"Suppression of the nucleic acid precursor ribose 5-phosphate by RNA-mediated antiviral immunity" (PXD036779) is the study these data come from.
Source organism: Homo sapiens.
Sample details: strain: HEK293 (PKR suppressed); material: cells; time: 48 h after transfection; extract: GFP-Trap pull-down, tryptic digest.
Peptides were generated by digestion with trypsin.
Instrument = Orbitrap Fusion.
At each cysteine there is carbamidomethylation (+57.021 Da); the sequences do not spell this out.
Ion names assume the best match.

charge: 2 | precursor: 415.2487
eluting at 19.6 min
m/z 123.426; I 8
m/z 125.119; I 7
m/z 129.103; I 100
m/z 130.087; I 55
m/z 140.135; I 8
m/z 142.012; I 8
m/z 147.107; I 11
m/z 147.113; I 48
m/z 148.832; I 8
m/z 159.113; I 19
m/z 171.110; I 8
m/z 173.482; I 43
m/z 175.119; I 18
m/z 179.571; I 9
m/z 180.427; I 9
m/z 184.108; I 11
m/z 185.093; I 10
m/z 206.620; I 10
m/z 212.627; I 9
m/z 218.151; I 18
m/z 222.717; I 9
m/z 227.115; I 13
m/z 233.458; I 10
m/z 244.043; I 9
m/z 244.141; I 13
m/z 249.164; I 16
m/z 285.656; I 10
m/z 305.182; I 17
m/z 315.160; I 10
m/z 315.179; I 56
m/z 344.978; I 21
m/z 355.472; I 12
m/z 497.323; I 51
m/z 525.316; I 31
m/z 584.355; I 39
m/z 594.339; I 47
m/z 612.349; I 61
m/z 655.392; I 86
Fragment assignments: 147.113: y1 +K | 218.151: y2 +A | 305.182: y3 +S | 244.141: b2 +SR | 315.179: b3 +A | 206.620: b4^2 +P | 525.316: b5 +I | 612.349: b6 +S | 129.103: y1-18 | 130.087: y1-17 | 227.115: b2-17 | 594.339: b6-18 | 497.323: a5 | 584.355: a6
Peptide call: SRAPISAK (99%)
PTMs: none
Elemental formula: C35H64N12O11
Monoisotopic mass: 828.4818 Da
Intensity explained: 60%
Cleavages seen: 6 of 7
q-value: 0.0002
Measured neutral mass: 828.483 Da
Order not fixed by the main ion series: S1-R2